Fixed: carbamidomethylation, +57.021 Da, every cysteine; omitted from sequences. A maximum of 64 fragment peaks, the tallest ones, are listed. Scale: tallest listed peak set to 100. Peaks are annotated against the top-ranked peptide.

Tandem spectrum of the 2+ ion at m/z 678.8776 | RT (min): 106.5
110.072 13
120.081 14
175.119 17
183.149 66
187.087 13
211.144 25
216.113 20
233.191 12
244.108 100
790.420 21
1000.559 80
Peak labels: 175.119 is y1 +R; 790.420 is y8; 1000.559 is y10 +PL; 244.108 is b2 +GW; 216.113 is a2; 183.149 is int. IP-CO; 211.144 is int. IP
Top candidate: GWIPLIAGAAMTR
Confidence: high
Mods: none
Calculated mass: 1355.7384 Da
Mass error: +1.7 ppm
Explained intensity: 86%
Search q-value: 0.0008
Stretches of unproven order: G1-W2, P4-L5, I6-T12

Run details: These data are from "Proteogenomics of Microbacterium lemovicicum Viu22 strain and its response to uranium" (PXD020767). The biological source of the sample is Microbacterium sp. LEw-1055. Experimental condition: strain: Viu22. Enzyme: trypsin. What were the spectra measured on? Q Exactive HF.